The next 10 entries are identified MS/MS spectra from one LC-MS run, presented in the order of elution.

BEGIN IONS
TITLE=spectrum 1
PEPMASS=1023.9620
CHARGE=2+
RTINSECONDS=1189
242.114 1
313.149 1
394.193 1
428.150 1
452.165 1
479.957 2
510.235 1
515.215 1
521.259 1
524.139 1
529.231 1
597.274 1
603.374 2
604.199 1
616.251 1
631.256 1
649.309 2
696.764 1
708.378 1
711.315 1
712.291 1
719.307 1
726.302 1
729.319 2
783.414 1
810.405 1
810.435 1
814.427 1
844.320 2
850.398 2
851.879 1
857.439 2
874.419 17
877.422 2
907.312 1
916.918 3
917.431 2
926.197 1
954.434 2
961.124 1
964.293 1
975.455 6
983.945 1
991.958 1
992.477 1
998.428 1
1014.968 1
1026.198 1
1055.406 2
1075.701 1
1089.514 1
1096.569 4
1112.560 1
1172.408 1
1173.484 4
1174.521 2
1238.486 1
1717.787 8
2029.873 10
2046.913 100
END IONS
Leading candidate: SQNPTSNDDLTPQQQM(ox)AR
Match probability: 90%
Modified residues: oxidation on M16
Elemental formula: C80H131N27O34S
Calculated monoisotopic mass: 2045.9072 Da
Interpreted peaks:
- int NPT, 313.149
- b5-H2O, 510.235
- y4, 521.259
- y5, 649.309
- b7-H2O, 711.315
- b7-NH3, 712.291
- b7, 729.319
- y15-H2O²⁺, 850.398
- y7, 874.419
- y8, 975.455
- p-CH4SO²⁺, 991.958
- p-H2O²⁺, 1014.968
- y15, 1717.787
- p, 2046.913

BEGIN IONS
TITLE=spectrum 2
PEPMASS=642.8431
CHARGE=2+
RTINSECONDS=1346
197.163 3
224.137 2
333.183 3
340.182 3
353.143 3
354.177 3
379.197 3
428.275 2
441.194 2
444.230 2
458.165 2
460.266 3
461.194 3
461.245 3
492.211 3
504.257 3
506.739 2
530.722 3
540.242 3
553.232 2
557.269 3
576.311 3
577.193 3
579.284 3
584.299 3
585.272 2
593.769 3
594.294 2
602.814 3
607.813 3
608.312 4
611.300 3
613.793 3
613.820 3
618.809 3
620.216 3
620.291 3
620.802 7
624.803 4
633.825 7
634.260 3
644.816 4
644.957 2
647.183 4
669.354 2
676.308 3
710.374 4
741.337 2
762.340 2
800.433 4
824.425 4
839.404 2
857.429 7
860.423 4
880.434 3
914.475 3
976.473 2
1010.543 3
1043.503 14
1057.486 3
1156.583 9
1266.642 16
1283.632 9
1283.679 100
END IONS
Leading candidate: KIDAPNALEGEK
Match probability: 90%
Modified residues: none
Elemental formula: C55H93N15O20
Calculated monoisotopic mass: 1283.6721 Da
Interpreted peaks:
- y3, 333.183
- b3-NH3, 340.182
- b7, 710.374
- y8, 857.429
- y10, 1043.503
- y11, 1156.583

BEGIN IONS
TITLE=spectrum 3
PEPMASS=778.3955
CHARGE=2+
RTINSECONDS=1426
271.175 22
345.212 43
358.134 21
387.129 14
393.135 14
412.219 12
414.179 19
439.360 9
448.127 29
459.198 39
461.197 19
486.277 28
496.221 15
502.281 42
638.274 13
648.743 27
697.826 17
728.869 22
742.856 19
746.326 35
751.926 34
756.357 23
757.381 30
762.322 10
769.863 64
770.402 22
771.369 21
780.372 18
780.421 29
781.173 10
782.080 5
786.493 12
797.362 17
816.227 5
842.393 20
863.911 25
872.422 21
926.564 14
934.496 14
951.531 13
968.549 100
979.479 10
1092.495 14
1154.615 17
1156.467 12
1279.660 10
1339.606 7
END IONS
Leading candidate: VMNNEPNVRPVMR
Match probability: 90%
Modified residues: none
Elemental formula: C64H110N22O19S2
Calculated monoisotopic mass: 1554.7759 Da
Interpreted peaks:
- int NNE, 358.134
- b4, 459.198
- y4, 502.281
- y12²⁺, 728.869
- y8-NH3, 951.531
- y8, 968.549

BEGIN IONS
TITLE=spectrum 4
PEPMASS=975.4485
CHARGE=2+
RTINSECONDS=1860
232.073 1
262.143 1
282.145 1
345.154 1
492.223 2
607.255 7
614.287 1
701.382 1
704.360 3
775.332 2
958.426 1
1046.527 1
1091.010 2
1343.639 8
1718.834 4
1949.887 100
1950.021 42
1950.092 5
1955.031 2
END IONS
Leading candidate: AC(cam)LFDPAEAEAAQDKEGK
Match probability: 90%
Modified residues: carbamidomethylation on C2
Elemental formula: C82H128N22O31S
Calculated monoisotopic mass: 1948.8837 Da
Interpreted peaks:
- b2, 232.073
- b3, 345.154
- b4, 492.223
- b5, 607.255
- y6, 704.360
- b7, 775.332
- y10, 1046.527
- y13, 1343.639
- y16, 1718.834
- p, 1949.887

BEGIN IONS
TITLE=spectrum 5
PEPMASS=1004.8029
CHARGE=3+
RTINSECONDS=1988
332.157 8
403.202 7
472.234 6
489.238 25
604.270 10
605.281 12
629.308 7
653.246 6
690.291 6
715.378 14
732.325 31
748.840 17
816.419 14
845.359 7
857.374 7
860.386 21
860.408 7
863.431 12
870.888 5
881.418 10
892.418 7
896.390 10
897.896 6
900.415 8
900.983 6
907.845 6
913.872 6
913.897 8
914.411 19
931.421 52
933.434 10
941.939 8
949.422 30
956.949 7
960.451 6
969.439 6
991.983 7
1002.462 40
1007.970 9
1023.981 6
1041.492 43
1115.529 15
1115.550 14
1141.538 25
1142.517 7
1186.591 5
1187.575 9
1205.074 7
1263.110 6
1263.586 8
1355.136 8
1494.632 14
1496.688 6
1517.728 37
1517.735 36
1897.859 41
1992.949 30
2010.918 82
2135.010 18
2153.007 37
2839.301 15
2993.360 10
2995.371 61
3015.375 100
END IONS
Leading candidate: GRTDVSVTYDSADQPYAAIAAQQDGQER
Match probability: 90%
Modified residues: none
Elemental formula: C125H194N38O49
Calculated monoisotopic mass: 3011.3857 Da
Interpreted peaks:
- y4, 489.238
- y5, 604.270
- y12²⁺, 629.308
- b7, 715.378
- y6, 732.325
- b8, 816.419
- y7, 860.386
- b17²⁺, 913.897
- y8-NH3, 914.411
- y8, 931.421
- b18²⁺, 949.422
- y9, 1002.462
- b20²⁺, 1041.492
- y10, 1115.550
- y11, 1186.591
- b23²⁺, 1205.074
- b26²⁺, 1355.136
- y14, 1517.735
- b18, 1897.859
- b19-H2O, 1992.949
- b19, 2010.918
- b21-H2O, 2135.010
- b21, 2153.007

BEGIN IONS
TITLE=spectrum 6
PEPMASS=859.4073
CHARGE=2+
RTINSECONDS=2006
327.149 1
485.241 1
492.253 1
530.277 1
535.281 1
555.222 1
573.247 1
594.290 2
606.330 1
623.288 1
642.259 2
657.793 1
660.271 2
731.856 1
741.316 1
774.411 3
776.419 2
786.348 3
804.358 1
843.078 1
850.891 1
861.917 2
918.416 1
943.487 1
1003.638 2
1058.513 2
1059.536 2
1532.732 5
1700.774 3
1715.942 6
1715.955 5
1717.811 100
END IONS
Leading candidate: WASWEHFNELDRK
Match probability: 90%
Modified residues: none
Elemental formula: C79H108N22O22
Calculated monoisotopic mass: 1716.8009 Da
Interpreted peaks:
- b3-H2O, 327.149
- y9²⁺, 594.290
- b5-H2O, 642.259
- b5, 660.271
- y6, 774.411
- b12²⁺, 786.348
- p-NH3²⁺, 850.891
- p, 1717.811

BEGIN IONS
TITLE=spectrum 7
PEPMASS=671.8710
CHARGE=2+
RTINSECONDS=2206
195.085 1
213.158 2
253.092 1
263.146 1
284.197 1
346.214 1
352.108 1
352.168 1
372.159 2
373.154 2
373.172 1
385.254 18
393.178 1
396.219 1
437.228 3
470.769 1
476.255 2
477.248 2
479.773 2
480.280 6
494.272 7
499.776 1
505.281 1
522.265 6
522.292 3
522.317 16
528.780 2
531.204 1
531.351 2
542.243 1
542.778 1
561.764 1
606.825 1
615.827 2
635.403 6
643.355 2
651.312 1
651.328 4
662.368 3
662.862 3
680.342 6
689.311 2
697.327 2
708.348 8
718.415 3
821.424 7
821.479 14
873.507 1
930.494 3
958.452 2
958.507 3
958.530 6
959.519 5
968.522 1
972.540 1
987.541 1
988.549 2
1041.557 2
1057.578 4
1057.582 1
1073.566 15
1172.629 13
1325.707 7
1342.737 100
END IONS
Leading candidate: GLVDHWLHPIR
Match probability: 99%
Modified residues: none
Elemental formula: C63H95N19O14
Calculated monoisotopic mass: 1341.7306 Da
Interpreted peaks:
- y3, 385.254
- int HWL, 437.228
- y7²⁺, 479.773
- a5, 494.272
- y4-NH3, 505.281
- b5, 522.265
- y4, 522.317
- y8-NH3²⁺, 528.780
- y5, 635.403
- y10²⁺, 643.355
- p-H2O²⁺, 662.862
- b6, 708.348
- b7, 821.424
- y6, 821.479
- a8, 930.494
- b8, 958.507
- y7, 958.530
- y8, 1073.566
- y9, 1172.629
- p, 1342.737

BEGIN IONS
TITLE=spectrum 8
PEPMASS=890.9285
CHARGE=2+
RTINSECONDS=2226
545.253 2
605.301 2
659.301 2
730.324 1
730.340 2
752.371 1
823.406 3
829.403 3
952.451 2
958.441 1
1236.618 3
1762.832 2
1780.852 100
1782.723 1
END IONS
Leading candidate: AKDETGGAVEAFELMGR
Match probability: 90%
Modified residues: none
Elemental formula: C75H121N21O27S
Calculated monoisotopic mass: 1779.8461 Da
Interpreted peaks:
- b5, 545.253
- y5, 605.301
- b7, 659.301
- b8, 730.340
- y6, 752.371
- y7, 823.406
- b9, 829.403
- y8, 952.451
- b10, 958.441
- y12, 1236.618
- p, 1780.852

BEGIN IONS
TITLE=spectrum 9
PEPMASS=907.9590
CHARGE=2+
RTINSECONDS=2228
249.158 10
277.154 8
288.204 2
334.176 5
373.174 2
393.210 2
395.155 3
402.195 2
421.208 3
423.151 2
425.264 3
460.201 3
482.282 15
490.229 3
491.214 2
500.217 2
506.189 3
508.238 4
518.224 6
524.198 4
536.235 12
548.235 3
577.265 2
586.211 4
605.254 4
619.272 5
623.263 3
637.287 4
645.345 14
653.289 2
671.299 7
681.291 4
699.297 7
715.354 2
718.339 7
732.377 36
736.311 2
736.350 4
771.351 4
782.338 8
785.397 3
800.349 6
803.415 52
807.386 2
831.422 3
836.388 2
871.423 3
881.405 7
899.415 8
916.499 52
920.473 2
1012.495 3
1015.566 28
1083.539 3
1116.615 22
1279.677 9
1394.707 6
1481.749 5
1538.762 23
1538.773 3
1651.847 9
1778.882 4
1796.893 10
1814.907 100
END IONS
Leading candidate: YLGSDYTVLASYGHIR
Match probability: 99%
Modified residues: none
Elemental formula: C83H123N21O25
Calculated monoisotopic mass: 1813.8999 Da
Interpreted peaks:
- a2, 249.158
- b2, 277.154
- y2, 288.204
- b3, 334.176
- int LGSD, 373.174
- a4, 393.210
- b4, 421.208
- int GSDY, 423.151
- y3, 425.264
- y4, 482.282
- a5, 508.238
- b5-H2O, 518.224
- b5, 536.235
- y5, 645.345
- a6, 671.299
- b6-H2O, 681.291
- b6, 699.297
- y6-NH3, 715.354
- y6, 732.377
- b7-H2O, 782.338
- y7-H2O, 785.397
- b7, 800.349
- y7, 803.415
- a8, 871.423
- b8-H2O, 881.405
- b8, 899.415
- y8, 916.499
- b9, 1012.495
- y9, 1015.566
- b10, 1083.539
- y10, 1116.615
- y11, 1279.677
- y12, 1394.707
- y13, 1481.749
- y14, 1538.762
- y15, 1651.847
- p, 1814.907

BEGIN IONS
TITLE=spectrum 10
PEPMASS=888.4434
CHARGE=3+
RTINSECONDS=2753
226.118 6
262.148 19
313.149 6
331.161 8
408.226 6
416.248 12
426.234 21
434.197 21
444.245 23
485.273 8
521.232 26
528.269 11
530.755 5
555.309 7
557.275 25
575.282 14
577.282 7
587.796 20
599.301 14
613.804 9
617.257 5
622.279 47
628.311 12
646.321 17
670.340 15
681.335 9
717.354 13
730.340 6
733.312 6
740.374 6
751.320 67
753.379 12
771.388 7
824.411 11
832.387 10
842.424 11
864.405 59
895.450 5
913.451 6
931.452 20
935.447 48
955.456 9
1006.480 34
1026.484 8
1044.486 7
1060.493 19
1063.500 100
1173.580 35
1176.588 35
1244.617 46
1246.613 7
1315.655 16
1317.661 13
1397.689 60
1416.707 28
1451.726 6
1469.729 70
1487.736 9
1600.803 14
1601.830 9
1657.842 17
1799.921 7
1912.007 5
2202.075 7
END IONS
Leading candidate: ATGTIMAADVEIAATAIGAALETSGDSR
Match probability: 99%
Modified residues: none
Elemental formula: C110H187N31O43S
Calculated monoisotopic mass: 2662.3120 Da
Interpreted peaks:
- y2, 262.148
- b4-H2O, 313.149
- b4, 331.161
- a5, 416.248
- b5-H2O, 426.234
- y4, 434.197
- b5, 444.245
- y5, 521.232
- b6-H2O, 557.275
- b6, 575.282
- y6, 622.279
- b7-H2O, 628.311
- b7, 646.321
- b8, 717.354
- y7-H2O, 733.312
- y7, 751.320
- b9, 832.387
- y8, 864.405
- b10-H2O, 913.451
- b10, 931.452
- y9, 935.447
- y10, 1006.480
- b11, 1060.493
- y11, 1063.500
- b12, 1173.580
- y12, 1176.588
- b13, 1244.617
- b14, 1315.655
- b15, 1416.707
- b16-H2O, 1469.729
- b16, 1487.736
- b18, 1657.842
- b20, 1799.921
- y23-H2O, 2202.075

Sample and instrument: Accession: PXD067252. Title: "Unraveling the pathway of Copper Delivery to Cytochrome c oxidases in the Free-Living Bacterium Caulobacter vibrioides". Source species: Caulobacter vibrioides NA1000. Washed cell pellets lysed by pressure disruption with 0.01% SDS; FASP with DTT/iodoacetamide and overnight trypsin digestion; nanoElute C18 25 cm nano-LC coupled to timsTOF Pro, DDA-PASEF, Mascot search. Sample conditions: strain: NA1000; material: whole cells. Protease: trypsin. The mass spectrometer was timsTOF Pro.